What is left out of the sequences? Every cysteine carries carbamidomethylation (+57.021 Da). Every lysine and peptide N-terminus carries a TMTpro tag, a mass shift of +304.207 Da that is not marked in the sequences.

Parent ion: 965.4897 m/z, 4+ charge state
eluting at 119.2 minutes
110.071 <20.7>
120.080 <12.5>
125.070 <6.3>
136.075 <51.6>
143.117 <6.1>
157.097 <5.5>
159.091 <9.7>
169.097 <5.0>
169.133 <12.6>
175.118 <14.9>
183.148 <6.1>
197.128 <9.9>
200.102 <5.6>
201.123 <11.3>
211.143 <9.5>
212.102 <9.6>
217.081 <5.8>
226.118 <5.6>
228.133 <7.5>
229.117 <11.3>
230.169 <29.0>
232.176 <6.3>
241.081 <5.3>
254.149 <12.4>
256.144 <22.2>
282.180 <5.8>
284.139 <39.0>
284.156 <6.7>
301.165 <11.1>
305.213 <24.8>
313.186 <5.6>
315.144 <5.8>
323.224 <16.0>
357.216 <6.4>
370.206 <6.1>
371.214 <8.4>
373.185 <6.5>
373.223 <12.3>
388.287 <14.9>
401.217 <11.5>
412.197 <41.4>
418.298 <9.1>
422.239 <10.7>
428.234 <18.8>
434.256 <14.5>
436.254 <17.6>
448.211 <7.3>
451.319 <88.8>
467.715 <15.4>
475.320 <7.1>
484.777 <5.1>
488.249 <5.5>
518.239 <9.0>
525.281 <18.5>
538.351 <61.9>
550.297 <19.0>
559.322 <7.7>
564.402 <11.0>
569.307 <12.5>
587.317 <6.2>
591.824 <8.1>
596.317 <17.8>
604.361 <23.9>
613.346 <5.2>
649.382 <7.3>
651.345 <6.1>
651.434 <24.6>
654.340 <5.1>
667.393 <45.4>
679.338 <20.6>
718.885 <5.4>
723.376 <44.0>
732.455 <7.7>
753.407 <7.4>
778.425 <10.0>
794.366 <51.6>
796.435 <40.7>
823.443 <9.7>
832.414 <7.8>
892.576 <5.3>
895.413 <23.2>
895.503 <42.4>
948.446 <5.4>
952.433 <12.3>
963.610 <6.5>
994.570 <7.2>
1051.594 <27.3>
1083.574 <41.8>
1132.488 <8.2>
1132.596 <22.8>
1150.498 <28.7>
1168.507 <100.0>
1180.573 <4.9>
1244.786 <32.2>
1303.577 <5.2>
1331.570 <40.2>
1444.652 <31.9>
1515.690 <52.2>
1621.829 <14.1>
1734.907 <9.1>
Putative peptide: MNEDTGTDYLAPWQLAQVADGGGIGVVEESK (confidence 99%)
Mods: only the fixed ones
Calculated monoisotopic mass: 3857.9279 Da
Mass error: +0.5 ppm
Share of listed intensity explained: 60%
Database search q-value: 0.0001
Protein: Prostaglandin reductase 2 (Ptgr2, Q8VDQ1)
Residues: 56-86
Protein's organism: Mus musculus
Observed mass: 3857.930 Da
Fragment matches: {"136.075": "imm. Y", "157.097": "int. GV", "159.091": "imm. W", "169.097": "int. AP", "200.102": "int. AQ", "201.123": "int. VE-CO", "217.081": "int. DT", "228.133": "int. QV", "229.117": "int. VE", "256.144": "int. PW-CO", "282.180": "int. LAP", "284.139": "int. PW", "305.213": "cleaved tag", "313.186": "int. QLA", "315.144": "int. WQ", "370.206": "int. AQVA", "412.197": "int. PWQ", "436.254": "b1", "451.319": "y1", "525.281": "int. PWQL", "538.351": "y2", "550.297": "b2", "596.317": "int. PWQLA", "649.382": "y3-H2O", "651.345": "a3", "667.393": "y3", "679.338": "b3", "778.425": "y4-H2O", "794.366": "b4", "796.435": "y4", "895.413": "b5", "895.503": "y5", "952.433": "b6", "994.570": "y6", "1051.594": "y7", "1150.498": "b8-H2O", "1168.507": "b8", "1303.577": "a9", "1331.570": "b9", "1444.652": "b10", "1515.690": "b11"}

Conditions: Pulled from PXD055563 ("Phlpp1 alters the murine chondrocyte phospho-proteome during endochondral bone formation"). Sample: Mus musculus. Experimental condition: material: chondrocytes; extract: total protein (unenriched); fraction: 10. Digestion was done with trypsin. Spectra from Orbitrap Fusion Lumos.